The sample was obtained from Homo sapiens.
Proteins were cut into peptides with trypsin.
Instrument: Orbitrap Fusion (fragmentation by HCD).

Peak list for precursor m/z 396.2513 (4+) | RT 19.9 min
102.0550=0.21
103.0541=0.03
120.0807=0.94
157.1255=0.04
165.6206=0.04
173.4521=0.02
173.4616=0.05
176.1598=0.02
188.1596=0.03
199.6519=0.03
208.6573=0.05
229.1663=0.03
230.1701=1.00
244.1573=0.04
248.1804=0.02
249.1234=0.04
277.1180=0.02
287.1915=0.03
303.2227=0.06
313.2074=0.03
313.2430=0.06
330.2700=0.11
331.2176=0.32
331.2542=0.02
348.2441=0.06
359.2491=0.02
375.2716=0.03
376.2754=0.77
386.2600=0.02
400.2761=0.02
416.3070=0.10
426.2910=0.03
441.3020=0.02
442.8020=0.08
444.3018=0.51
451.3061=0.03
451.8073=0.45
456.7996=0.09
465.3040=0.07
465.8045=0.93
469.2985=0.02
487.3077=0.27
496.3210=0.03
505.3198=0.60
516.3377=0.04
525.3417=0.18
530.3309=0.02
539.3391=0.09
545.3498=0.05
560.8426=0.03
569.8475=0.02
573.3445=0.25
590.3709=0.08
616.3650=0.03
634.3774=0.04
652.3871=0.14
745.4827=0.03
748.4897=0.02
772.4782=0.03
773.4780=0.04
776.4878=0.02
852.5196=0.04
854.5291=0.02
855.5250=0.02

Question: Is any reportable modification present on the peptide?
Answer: Yes, as follows: a TMT 6/10/11-plex tag on the N-terminus, a TMT 6/10/11-plex tag on K4 and a TMT 6/10/11-plex tag on K7.

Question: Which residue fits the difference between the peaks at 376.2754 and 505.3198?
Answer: gap=129.0444; residue=glutamate (E); residue mass=129.0426

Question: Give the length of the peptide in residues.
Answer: Peptide length = 7 residues.

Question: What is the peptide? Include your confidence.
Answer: (tmt)-TIEK(tmt)FEK(tmt), secure, 99%

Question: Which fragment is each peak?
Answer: cleaved tag (230.1701), imm. F (120.0807), b4++ (465.8045), y1 (376.2754), y2 (505.3198), b2 (444.3018), b1 (331.2176), y2-H2O (487.3077), b3 (573.3445), imm. E (102.0550), y3 (652.3871), a2 (416.3070), b4-H2O++ (456.7996), b5++ (539.3391), a1 (303.2227), a3 (545.3498), internal FE-CO (249.1234), y3-H2O (634.3774), y2-H2O++ (244.1573), b2-H2O (426.2910), y5-H2O++ (560.8426), y4-H2O++ (496.3210), internal FE (277.1180), y5++ (569.8475), y1-NH3 (359.2491), b5-H2O++ (530.3309)

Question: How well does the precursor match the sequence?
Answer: The calculated m/z equals 396.2509; accordingly, the error equals +0.9 ppm.

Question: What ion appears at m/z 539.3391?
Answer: The peak at m/z 539.3391 is the ion b5++, which here means the first 5 residues (TIEKF), charge 2+.

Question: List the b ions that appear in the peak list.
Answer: b1, b2, b3, b4 and b5.

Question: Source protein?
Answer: Elongation factor 1-alpha 1 (EEF1A1, P68104), residues 38 to 44 (shared; other genes: 2).